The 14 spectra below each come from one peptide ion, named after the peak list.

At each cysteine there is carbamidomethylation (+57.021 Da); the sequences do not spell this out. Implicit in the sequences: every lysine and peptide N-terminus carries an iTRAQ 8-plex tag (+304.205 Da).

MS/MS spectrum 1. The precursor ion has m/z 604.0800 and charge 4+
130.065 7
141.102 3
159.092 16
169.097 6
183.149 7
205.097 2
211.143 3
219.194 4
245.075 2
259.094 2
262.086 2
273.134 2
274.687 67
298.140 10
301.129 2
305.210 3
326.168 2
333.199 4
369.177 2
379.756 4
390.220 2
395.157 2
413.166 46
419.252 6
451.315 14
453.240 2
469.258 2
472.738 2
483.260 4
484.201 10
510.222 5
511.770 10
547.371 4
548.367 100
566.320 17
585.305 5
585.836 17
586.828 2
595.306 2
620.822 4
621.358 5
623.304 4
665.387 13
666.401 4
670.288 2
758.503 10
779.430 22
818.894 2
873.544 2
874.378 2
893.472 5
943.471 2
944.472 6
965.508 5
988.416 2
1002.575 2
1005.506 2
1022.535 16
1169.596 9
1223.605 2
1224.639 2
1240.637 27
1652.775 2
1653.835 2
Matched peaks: 141.102 [internal-AP-CO], 159.092 [immonium W], 169.097 [internal-AP], 183.149 [internal-PL-CO], 205.097 [internal-GF], 211.143 [internal-PL], 245.075 [internal-ED], 273.134 [internal-NW-CO], 274.687 [y2++], 298.140 [internal-PAE], 301.129 [internal-NW], 305.210 [whole tag], 326.168 [internal-DPL], 369.177 [internal-APAE], 379.756 [y4++], 413.166 [internal-PAED], 419.252 [b1], 451.315 [y1], 548.367 [y2], 566.320 [b2], 585.836 [y8++], 621.358 [y9++], 665.387 [b3], 758.503 [y4], 779.430 [b4], 965.508 [b5], 1002.575 [y6], 1005.506 [b6-NH3], 1022.535 [b6], 1169.596 [b7], 1223.605 [b8-NH3], 1240.637 [b8], 1652.775 [b12]
Suggested sequence: NFVNWGFAPAEDPLPK at M+3
Confidence: 99%
Could also be: none
Cleavages seen: 12 of 15

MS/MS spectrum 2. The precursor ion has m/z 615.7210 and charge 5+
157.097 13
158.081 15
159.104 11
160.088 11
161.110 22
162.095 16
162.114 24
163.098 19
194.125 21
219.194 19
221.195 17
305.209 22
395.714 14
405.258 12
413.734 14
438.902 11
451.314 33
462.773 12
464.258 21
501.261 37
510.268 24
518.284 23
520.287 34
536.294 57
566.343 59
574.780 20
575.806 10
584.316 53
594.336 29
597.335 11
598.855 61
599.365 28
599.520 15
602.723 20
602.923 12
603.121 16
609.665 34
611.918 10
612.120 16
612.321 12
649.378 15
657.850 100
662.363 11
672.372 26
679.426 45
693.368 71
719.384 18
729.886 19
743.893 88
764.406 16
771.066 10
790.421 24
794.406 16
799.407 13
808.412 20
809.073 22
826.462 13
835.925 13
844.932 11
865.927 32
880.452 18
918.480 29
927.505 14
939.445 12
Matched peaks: 305.209 [whole tag], 405.258 [y4++], 438.902 [y8+++], 462.773 [y5++], 518.284 [b3-H2O], 520.287 [y6++], 536.294 [b3], 575.806 [y7-NH3++], 584.316 [y7++], 598.855 [b6++], 602.723 [parent-CH4SO^5], 602.923 [parent-CH4SO^5 isotope], 603.121 [parent-CH4SO^5 2nd isotope], 611.918 [parent-H2O^5], 612.120 [parent-NH3^5], 612.321 [parent-NH3^5 isotope], 649.378 [b4], 657.850 [y8++], 672.372 [b7++], 693.368 [y9++], 729.886 [b8++], 743.893 [y10++], 764.406 [b5], 794.406 [b9++], 799.407 [y11-H2O++], 808.412 [y11++], 809.073 [y15+++], 835.925 [b10-H2O++], 844.932 [b10++], 865.927 [y12++], 880.452 [b11++], 939.445 [y13++]
Suggested sequence: GSSIDKM[+15.9949]DETAFQDDTTKR at M+1
Confidence: 99%
Could also be: none
Cleavages seen: 13 of 18

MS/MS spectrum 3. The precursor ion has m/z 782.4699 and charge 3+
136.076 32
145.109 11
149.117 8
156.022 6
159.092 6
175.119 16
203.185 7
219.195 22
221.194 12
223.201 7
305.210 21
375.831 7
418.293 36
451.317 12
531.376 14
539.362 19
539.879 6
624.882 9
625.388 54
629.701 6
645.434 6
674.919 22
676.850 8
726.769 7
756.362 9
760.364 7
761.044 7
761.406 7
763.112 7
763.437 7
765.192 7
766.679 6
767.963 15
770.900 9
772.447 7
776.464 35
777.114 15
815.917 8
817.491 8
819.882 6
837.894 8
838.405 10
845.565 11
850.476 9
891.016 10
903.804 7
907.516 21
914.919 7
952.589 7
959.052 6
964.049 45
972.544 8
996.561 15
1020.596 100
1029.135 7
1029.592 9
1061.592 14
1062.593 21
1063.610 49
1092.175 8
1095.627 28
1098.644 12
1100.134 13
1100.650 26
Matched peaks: 136.076 [immonium Y], 175.119 [y1], 305.210 [whole tag], 418.293 [b1], 531.376 [b2], 539.362 [b4++], 625.388 [b6++], 645.434 [b3], 674.919 [b7++], 767.963 [b9++], 776.464 [parent-NH3+++], 817.491 [b10++], 850.476 [y12++], 891.016 [b11++], 907.516 [y13++], 964.049 [y14++], 972.544 [b12++], 996.561 [y8], 1020.596 [b13-NH3++], 1095.627 [y9]
Suggested sequence: IINKGDVGEVFYIIR at M+1
Confidence: 99%
Could also be: none
Cleavages seen: 11 of 14

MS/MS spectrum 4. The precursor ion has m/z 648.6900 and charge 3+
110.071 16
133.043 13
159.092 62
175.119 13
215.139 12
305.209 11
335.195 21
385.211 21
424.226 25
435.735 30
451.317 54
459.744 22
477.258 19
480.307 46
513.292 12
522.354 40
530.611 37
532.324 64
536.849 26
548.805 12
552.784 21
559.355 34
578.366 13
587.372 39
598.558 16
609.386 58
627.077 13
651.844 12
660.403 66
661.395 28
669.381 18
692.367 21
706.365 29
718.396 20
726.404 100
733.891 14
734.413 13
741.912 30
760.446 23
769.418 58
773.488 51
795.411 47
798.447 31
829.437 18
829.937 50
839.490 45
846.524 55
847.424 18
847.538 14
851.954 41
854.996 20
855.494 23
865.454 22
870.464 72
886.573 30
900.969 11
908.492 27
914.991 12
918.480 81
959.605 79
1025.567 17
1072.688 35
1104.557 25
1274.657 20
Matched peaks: 110.071 [immonium H], 159.092 [immonium W], 175.119 [y1], 305.209 [whole tag], 335.195 [y5++], 477.258 [b2], 513.292 [y8++], 532.324 [y4], 548.805 [y9++], 669.381 [y5], 706.365 [b11++], 718.396 [b5], 726.404 [y6], 733.891 [y13++], 829.437 [b6-H2O], 839.490 [y7], 918.480 [b7], 1025.567 [y8], 1104.557 [b8], 1274.657 [b10]
Suggested sequence: GDGIAEAWLGHPIFR at M+1
Confidence: 99%
Could also be: none
Cleavages seen: 9 of 14

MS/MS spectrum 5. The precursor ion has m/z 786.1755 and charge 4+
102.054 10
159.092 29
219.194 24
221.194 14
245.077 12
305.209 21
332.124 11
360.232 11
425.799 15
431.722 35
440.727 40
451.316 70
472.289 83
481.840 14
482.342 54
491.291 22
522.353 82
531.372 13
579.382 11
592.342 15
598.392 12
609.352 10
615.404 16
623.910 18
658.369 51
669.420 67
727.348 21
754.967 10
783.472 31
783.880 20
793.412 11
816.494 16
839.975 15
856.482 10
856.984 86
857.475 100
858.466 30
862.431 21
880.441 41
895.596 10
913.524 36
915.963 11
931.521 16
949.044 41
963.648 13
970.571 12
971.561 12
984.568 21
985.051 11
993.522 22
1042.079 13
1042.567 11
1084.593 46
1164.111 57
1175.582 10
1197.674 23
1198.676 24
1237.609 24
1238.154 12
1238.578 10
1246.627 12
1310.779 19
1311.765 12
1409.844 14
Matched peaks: 102.054 [immonium E], 159.092 [immonium W], 360.232 [internal-LFV], 472.289 [y4], 491.291 [b1], 592.342 [b2], 658.369 [y5], 793.412 [b4], 857.475 [y7], 862.431 [b5-H2O], 880.441 [b5], 993.522 [b6], 1084.593 [y9], 1197.674 [y10], 1198.676 [y10 isotope], 1237.609 [b8], 1310.779 [y11], 1409.844 [y12]
Suggested sequence: WTSNSLEDFSLFVILNLAQWPISR at M+1
Confidence: 99%
Could also be: none
Cleavages seen: 13 of 23

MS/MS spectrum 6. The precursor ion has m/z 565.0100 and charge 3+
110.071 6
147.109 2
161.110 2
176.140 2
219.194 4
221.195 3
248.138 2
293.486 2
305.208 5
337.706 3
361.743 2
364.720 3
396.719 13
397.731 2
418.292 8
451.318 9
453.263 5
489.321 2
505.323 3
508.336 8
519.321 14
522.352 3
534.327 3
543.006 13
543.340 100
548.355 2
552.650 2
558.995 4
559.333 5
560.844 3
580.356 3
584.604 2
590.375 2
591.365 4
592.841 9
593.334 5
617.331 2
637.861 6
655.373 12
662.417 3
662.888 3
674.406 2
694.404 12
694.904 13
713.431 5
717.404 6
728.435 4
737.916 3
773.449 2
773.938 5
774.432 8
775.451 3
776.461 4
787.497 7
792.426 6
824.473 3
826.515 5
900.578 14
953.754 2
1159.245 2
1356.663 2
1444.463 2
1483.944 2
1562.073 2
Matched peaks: 110.071 [immonium H], 364.720 [y4-CH4SO++], 396.719 [y4++], 418.292 [b1], 451.318 [y1], 453.263 [y5++], 508.336 [y2], 519.321 [b7++], 543.340 [parent-CH4SO+++], 558.995 [parent-NH3+++], 559.333 [parent-NH3+++ isotope], 592.841 [b8++], 637.861 [y9++], 655.373 [y3], 674.406 [b4], 728.435 [y4-CH4SO], 787.497 [b5], 792.426 [y4], 900.578 [b6]
Suggested sequence: IAQGLLHM[+15.9949]GK at M+1
Confidence: 99%
Could also be: none
Cleavages seen: 7 of 9

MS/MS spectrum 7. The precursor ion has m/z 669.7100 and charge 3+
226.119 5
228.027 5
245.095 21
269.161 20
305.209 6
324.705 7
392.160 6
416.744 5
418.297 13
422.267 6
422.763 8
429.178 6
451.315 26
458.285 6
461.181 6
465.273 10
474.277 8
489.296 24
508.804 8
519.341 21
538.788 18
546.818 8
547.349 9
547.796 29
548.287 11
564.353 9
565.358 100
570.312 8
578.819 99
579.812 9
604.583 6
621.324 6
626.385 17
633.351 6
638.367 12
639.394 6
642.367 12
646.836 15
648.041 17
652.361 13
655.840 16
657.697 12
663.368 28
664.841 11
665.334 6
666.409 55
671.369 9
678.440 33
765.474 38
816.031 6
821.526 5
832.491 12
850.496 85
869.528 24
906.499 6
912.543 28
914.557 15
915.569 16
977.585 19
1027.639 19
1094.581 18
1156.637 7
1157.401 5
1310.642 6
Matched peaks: 245.095 [internal-PM[+15.9949]], 305.209 [whole tag], 392.160 [internal-PM[+15.9949]F], 418.297 [b1], 429.178 [internal-PSPM[+15.9949]], 451.315 [y1], 519.341 [b2], 546.818 [y7-CH4SO++], 547.349 [y2-H2O], 565.358 [y2], 570.312 [y7-NH3++], 578.819 [y7++], 648.041 [parent-CH4SO+++], 663.368 [parent-H2O+++], 666.409 [b3], 678.440 [y3], 765.474 [y4], 832.491 [b5-H2O], 850.496 [b5], 912.543 [y5], 1094.581 [b7], 1156.637 [y7]
Suggested sequence: LTFPSPM[+15.9949]FSINK at M+1
Confidence: 98%
Could also be: none
Cleavages seen: 9 of 11

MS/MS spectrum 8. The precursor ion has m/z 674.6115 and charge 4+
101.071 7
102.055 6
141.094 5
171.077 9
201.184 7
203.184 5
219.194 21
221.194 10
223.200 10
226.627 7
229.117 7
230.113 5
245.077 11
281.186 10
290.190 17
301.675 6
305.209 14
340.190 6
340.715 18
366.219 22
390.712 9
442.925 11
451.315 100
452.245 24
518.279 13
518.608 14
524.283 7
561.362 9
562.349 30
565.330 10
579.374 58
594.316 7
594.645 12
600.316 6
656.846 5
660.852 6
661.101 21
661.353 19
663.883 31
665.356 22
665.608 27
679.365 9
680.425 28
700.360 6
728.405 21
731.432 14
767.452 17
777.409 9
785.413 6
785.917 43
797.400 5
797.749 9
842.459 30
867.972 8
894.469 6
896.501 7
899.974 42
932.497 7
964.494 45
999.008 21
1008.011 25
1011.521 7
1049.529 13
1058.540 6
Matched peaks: 101.071 [immonium Q], 102.055 [immonium E], 229.117 [internal-DL], 230.113 [internal-TQ], 245.077 [internal-ED], 290.190 [y2++], 305.209 [whole tag], 340.715 [y3++], 451.315 [y1], 452.245 [b1], 561.362 [y2-H2O], 562.349 [y2-NH3], 565.330 [b2], 579.374 [y2], 663.883 [b6++], 680.425 [y3], 728.405 [b7++], 767.452 [y4], 777.409 [b8-NH3++], 785.917 [b8++], 842.459 [b9++], 894.469 [b5], 896.501 [y5], 899.974 [b10++], 964.494 [b11++], 999.008 [b12-H2O++], 1008.011 [b12++], 1011.521 [y6], 1049.529 [b13-H2O++], 1058.540 [b13++]
Suggested sequence: M[+15.9949]LNTNKEDLDESTQK at M+1
Confidence: 99%
Could also be: none
Cleavages seen: 12 of 14

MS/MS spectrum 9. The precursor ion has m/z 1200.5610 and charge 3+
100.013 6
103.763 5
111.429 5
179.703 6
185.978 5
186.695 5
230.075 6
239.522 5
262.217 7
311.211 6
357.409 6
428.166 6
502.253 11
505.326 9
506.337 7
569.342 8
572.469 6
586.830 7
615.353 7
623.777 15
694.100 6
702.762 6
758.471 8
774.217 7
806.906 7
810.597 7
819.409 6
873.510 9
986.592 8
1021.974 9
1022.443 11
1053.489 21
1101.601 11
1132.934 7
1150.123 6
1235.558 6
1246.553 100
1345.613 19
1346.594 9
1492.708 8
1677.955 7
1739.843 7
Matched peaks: 230.075 [internal-DN], 502.253 [y4], 505.326 [b2], 623.777 [y11++], 758.471 [b5], 873.510 [b6], 986.592 [b7], 1101.601 [b8], 1246.553 [y11], 1345.613 [y12], 1492.708 [y13]
Suggested sequence: SLGPVDLDAM[+15.9949]EDELDNAFVPQSEDTSPETR at M+2
Confidence: 90%
Could also be: none
Cleavages seen: 9 of 29

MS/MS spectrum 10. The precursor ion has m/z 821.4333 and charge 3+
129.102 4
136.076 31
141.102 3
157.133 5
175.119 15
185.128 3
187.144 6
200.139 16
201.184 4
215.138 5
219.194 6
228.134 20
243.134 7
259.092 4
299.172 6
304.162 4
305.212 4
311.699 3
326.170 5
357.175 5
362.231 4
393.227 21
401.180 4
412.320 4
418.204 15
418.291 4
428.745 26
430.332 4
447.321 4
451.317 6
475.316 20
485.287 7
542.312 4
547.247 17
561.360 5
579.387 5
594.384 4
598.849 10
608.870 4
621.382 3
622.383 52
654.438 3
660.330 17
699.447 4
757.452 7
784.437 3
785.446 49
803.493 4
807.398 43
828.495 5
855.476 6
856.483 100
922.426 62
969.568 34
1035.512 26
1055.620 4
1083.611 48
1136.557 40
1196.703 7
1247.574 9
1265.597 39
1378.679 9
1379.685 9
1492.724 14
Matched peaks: 136.076 [immonium Y], 157.133 [internal-AI-CO], 175.119 [y1], 185.128 [internal-AI], 187.144 [internal-TL-CO], 200.139 [internal-IN-CO], 215.138 [internal-TL], 228.134 [internal-IN], 243.134 [internal-IE], 299.172 [internal-AIN], 304.162 [y2], 305.212 [whole tag], 357.175 [internal-NIE], 362.231 [b1], 401.180 [y3-NH3], 418.204 [y3], 447.321 [a2], 475.316 [b2], 547.247 [y4], 594.384 [a3], 622.383 [b3], 660.330 [y5], 757.452 [a4], 785.446 [b4], 807.398 [y6], 828.495 [a5], 856.483 [b5], 922.426 [y7], 969.568 [b6], 1035.512 [y8], 1055.620 [a7], 1083.611 [b7], 1136.557 [y9], 1196.703 [b8], 1247.574 [y10-H2O], 1265.597 [y10], 1378.679 [y11], 1379.685 [y11 isotope], 1492.724 [y12]
Suggested sequence: GLFYAINIETLDFLENER at M+1
Confidence: 99%
Could also be: none
Cleavages seen: 17 of 17

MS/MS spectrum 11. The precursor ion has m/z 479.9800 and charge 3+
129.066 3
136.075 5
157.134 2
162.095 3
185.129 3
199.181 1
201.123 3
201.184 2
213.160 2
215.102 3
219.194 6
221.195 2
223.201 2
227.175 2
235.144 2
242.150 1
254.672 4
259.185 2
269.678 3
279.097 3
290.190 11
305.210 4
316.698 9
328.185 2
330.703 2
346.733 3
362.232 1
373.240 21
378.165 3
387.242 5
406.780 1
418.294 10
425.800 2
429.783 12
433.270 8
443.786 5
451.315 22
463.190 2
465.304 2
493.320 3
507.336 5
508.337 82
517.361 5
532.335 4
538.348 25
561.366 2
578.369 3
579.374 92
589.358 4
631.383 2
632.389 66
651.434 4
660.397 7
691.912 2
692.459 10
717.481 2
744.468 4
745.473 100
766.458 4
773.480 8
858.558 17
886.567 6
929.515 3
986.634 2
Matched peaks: 129.066 [internal-AG], 157.134 [internal-IA-CO], 185.129 [internal-IA], 199.181 [internal-LI-CO], 215.102 [internal-VD], 227.175 [internal-LI], 242.150 [internal-IAG], 254.672 [y2++], 290.190 [y3++], 305.210 [whole tag], 328.185 [internal-VDL], 346.733 [y4++], 418.294 [b1], 451.315 [y1], 508.337 [y2], 517.361 [b2], 561.366 [y3-H2O], 579.374 [y3], 632.389 [b3], 692.459 [y4], 717.481 [a4], 745.473 [b4], 858.558 [b5]
Suggested sequence: IVDLIAGK at M+1
Confidence: 99%
Could also be: none
Cleavages seen: 7 of 7

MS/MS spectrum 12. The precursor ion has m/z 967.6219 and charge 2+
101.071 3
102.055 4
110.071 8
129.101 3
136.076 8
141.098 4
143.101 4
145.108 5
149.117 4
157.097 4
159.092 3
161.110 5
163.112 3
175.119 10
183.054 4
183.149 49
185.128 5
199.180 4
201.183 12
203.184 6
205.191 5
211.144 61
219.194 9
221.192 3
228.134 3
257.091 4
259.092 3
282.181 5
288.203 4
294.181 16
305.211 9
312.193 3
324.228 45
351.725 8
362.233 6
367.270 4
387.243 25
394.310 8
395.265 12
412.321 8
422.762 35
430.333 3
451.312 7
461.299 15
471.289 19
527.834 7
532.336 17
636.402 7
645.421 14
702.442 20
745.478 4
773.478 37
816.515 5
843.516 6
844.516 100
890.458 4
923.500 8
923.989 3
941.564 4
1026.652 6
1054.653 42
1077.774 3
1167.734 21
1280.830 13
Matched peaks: 282.181 [internal-APL], 305.211 [whole tag], 324.228 [internal-PLL], 362.233 [b1], 395.265 [internal-APLL], 461.299 [b2], 532.336 [b3], 645.421 [b4], 702.442 [b5], 773.478 [b6], 816.515 [a7], 844.516 [b7], 941.564 [b8], 1026.652 [a9], 1054.653 [b9], 1167.734 [b10], 1280.830 [b11]
Suggested sequence: GVALGAAPLLLPLLALGA
Confidence: 99%
Could also be: none
Precursor error: +0.5 ppm | Cleavages seen: 11 of 17

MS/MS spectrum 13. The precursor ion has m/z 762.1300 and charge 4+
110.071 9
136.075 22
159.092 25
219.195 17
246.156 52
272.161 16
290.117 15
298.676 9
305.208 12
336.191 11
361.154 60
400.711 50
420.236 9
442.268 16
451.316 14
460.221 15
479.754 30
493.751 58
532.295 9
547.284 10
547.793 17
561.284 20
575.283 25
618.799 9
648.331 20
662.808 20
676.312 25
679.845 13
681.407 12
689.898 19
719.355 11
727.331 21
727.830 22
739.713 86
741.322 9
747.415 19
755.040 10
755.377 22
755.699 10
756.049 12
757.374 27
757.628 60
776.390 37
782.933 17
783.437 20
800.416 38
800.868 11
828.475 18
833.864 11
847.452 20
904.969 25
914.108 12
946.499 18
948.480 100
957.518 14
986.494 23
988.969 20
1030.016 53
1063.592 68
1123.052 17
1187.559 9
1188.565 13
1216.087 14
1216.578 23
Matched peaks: 110.071 [immonium H], 136.075 [immonium Y], 159.092 [immonium W], 246.156 [y2], 272.161 [b2++], 298.676 [b3-H2O++], 336.191 [b4++], 400.711 [b5++], 442.268 [b1], 493.751 [b6++], 547.284 [y5], 575.283 [b7++], 618.799 [b8++], 648.331 [y6], 676.312 [b9++], 689.898 [y10++], 719.355 [b14+++], 747.415 [y11++], 757.374 [parent-H2O++++], 757.628 [parent-NH3++++], 776.390 [y7], 782.933 [y12++], 783.437 [y12++ isotope], 800.416 [b5], 833.864 [b12++], 847.452 [y13++], 904.969 [y14++], 946.499 [y9], 948.480 [y15++], 986.494 [b6], 1030.016 [y16++], 1123.052 [y17++], 1187.559 [y18++], 1216.087 [y19++], 1216.578 [y19++ isotope]
Suggested sequence: HTAGEWYSDEADKGIQTSVDAR at M+1
Confidence: 99%
Could also be: none
Cleavages seen: 18 of 21

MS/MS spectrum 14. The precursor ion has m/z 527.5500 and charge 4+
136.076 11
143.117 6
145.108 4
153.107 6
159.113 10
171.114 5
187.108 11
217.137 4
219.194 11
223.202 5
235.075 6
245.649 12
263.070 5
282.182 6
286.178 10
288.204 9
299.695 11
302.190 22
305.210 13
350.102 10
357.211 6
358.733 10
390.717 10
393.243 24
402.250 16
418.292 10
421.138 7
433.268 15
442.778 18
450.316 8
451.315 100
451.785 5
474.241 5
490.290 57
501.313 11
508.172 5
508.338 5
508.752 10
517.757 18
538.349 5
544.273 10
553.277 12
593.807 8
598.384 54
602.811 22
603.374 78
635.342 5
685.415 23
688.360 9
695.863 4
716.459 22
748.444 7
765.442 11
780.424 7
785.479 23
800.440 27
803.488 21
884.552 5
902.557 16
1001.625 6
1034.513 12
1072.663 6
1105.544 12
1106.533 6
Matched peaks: 159.113 [internal-SV-CO], 187.108 [internal-SV], 235.075 [internal-SM[+15.9949]], 263.070 [internal-M[+15.9949]D], 299.695 [y2++], 305.210 [whole tag], 350.102 [internal-SM[+15.9949]D], 357.211 [internal-SVVA], 421.138 [internal-ASM[+15.9949]D], 433.268 [b1], 451.315 [y1], 474.241 [y5++], 490.290 [b2], 508.752 [y6-H2O++], 517.757 [y6++], 544.273 [y7-H2O++], 553.277 [y7++], 593.807 [y8-H2O++], 598.384 [y2], 602.811 [y8++], 603.374 [b3], 685.415 [y3], 695.863 [y10++], 716.459 [b4], 785.479 [b5-H2O], 800.440 [y4], 803.488 [b5], 884.552 [b6-H2O], 902.557 [b6], 1001.625 [b7], 1034.513 [y6], 1072.663 [b8], 1105.544 [y7]
Suggested sequence: QGLLSVVASM[+15.9949]DSFK at M+1
Confidence: 99%
Could also be: none
Cleavages seen: 13 of 13

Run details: The biological source of the sample is Phaeodactylum tricornutum. Digestion: trypsin. Acquisition instrument: LTQ Orbitrap Velos.